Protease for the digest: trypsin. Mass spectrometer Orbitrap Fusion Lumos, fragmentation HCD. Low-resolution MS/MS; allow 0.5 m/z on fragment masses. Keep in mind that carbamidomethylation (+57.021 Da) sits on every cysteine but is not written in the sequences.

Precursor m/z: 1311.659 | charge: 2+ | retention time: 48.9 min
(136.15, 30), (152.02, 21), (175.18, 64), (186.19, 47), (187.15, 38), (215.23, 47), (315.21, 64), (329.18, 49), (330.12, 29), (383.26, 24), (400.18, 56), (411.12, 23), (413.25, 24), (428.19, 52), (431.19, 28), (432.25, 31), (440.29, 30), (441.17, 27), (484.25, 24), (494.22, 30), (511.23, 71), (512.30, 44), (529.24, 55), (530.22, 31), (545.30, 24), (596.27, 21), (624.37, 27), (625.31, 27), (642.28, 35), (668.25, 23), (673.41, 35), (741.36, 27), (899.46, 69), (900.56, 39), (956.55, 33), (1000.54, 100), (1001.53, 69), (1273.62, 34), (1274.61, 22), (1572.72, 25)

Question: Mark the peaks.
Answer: 175.18 y(1), 215.23 b(2), 329.18 b(3), 383.26 b(4)-17, 400.18 b(4), 432.25 y(3), 511.23 b(5)-18, 529.24 b(5), 545.30 y(4), 624.37 b(6)-18, 625.31 b(6)-17, 642.28 b(6), 673.41 y(5), 741.36 b(7), 899.46 y(7), 900.56 y(7)+i, 1000.54 y(8), 1001.53 y(8)+i, 1273.62 y(11), 1274.61 y(11)+i

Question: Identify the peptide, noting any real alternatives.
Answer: TLNAEIVFVM[Oxidation]SQGTDTPEQLKER, probability 99%

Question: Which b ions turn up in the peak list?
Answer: b2, b3, b4, b5, b6 and b7.